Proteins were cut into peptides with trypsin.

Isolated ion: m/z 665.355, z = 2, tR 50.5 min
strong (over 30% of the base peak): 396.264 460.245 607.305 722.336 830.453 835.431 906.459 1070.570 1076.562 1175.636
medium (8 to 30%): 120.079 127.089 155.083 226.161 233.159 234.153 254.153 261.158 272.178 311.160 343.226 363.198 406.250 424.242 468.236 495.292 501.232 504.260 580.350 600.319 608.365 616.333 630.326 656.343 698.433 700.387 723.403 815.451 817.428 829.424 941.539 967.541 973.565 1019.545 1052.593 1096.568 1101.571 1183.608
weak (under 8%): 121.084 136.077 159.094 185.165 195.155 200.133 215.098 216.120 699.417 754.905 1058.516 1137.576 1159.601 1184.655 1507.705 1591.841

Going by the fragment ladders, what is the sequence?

Charge 2+ and m/z 665.355 put the neutral mass of the precursor at 1328.695 Da.

y series read C-terminus first; origin at water plus a proton (19.018):
y? 460.245: +441.227 = a stretch of undetermined residues
y? 607.305: +147.060 = F
y? 722.336: +115.031 = D
y? 835.431: +113.095 = L/I
y? 906.459: +71.028 = A
y? 1019.545: +113.086 = L/I
y? 1076.562: +57.017 = G
y? 1175.636: +99.074 = V
MH+ - last y ion: 154.07 = tentatively G + P, order unknown

With a proton (1.007) as the starting point, the b ladder from the N-terminus reads:
b2 155.083: +154.076 = tentatively G + P, order unknown
b3 254.153: +99.070 = V
b? 495.292: +241.139 = tentatively L/I + Q, order unknown
b? 608.365: +113.073 = L/I
b? 723.403: +115.038 = D
b? 967.541: +244.138 = tentatively F + P, or L/I + M, order unknown
b? 1096.568: +129.027 = E
b? 1183.608: +87.040 = S
Mass difference, last b ion to MH+ minus H2O: 128.08 = K

From b 967.541, y 460.245 and the neutral mass: 97.08 = P

Result: [gap 154.076]VGLALDFPESK, incomplete where a mass is shown. L stands for leucine or isoleucine, which have the same mass.

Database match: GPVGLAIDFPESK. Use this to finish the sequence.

154.076 = GP (calculated 154.074)
Total: 1328.698 Da calculated, 1328.695 Da from the precursor.

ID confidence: confident
Ions assigned:
| m/z | ion |
|---|---|
| 120.08 | Imm-F |
| 127.09 | a2 |
| 155.08 | b2 |
| 254.15 | b3 |
| 406.25 | b5-H2O |
| 460.25 | y4 |
| 495.29 | b6 |
| 607.31 | y5 |
| 608.37 | b7 |
| 656.34 | parent-H2O²⁺ |
| 722.34 | y6 |
| 723.40 | b8 |
| 835.43 | y7 |
| 906.46 | y8 |
| 967.54 | b10 |
| 1019.55 | y9 |
| 1076.56 | y10 |
| 1096.57 | b11 |
| 1175.64 | y11 |
| 1183.61 | b12 |